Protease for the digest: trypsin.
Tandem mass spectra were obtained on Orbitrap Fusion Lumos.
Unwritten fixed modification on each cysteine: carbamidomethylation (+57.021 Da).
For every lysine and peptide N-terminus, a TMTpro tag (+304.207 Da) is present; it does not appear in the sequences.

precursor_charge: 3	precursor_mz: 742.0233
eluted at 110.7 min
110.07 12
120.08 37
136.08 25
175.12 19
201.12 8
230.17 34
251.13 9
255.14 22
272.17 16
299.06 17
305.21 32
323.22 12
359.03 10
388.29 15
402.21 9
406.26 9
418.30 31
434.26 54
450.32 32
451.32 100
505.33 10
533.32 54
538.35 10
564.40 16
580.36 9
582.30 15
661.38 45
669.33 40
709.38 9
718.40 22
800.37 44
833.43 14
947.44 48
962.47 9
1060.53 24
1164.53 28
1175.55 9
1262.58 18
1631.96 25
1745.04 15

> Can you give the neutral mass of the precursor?
2223.048 Da, which is the difference m/z − 1.00728 multiplied by 3.

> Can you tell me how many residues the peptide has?
16 residues in total.

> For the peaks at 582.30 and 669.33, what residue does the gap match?
The peaks are 87.03 apart, matching serine (S) with residue mass 87.03.

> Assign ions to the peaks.
175.12  y1 +R
272.17  y2 +P
582.30  y4 +YF
669.33  y5 +S
800.37  y6 +M
947.44  y7 +F
1060.53  y8 +L
1175.55  y9 +D
1262.58  y10 +S
434.26  b1 +E
533.32  b2 +V
661.38  b3 +Q
718.40  b4 +G
833.43  b5 +N(+0.98)
962.47  b6 +E
1164.53  b8 +SD
255.14  y2-NH3
402.21  y3-NH3
406.26  a1
505.33  a2
120.08  immonium F
136.08  immonium Y
305.21  intact tag

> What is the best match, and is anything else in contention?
{"EVQGN(+0.98)ESDLFMSYFPR": "99%"}

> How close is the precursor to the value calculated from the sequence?
Theoretical m/z = 742.0232, thus error = +0.1 ppm.